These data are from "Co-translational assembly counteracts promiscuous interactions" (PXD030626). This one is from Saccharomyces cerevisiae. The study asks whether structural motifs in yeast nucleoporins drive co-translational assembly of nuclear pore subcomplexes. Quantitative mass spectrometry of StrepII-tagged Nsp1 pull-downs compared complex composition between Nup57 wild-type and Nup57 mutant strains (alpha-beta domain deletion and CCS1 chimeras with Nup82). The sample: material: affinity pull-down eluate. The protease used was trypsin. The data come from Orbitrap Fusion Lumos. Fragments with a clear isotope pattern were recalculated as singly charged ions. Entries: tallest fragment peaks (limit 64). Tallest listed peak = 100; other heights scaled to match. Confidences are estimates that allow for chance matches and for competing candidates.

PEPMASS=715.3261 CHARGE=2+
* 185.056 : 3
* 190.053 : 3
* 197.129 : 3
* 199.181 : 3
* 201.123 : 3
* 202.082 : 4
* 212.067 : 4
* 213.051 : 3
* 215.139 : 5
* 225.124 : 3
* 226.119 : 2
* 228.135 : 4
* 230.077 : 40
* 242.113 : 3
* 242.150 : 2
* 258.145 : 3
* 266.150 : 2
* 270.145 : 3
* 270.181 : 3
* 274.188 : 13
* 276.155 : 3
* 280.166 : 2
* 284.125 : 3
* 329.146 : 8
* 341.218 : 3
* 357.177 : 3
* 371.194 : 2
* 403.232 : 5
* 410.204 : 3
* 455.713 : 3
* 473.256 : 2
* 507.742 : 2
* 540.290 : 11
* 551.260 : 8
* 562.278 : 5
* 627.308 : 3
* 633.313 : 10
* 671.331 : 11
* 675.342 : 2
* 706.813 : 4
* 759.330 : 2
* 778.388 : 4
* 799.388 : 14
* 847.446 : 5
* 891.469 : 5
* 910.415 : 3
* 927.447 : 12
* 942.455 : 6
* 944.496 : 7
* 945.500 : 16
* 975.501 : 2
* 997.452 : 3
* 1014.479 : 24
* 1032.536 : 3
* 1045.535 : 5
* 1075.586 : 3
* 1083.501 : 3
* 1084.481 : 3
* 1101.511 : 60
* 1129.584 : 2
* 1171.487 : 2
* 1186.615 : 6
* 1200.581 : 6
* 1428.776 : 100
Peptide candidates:
1. DNVSSQQMHEVR | 99%
Mods: none; Molecular formula: C56H92N20O22S; Monoisotopic mass: 1428.6416 Da; Precursor error: -2.7 ppm; Intensity explained: 49%; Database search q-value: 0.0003; Termini: one end was not made by the enzyme; Order taken from the database: D1-N2, V11-R12
Peak assignments: {"274.19": "y2+", "403.23": "y3+", "540.29": "y4+", "671.33": "y5+", "799.39": "y6+", "927.45": "y7+", "1014.48": "y8+", "507.74": "y8++", "1101.51": "y9+", "551.26": "y9++", "1200.58": "y10+", "230.08": "b2+", "329.15": "b3+", "759.33": "b7+", "910.42": "y7-NH3+", "455.71": "y7-NH3++", "997.45": "y8-NH3+", "1083.50": "y9-H2O+", "1084.48": "y9-NH3+", "212.07": "b2-H2O+", "213.05": "b2-NH3+", "202.08": "a2+", "706.81": "precursor-NH3++"}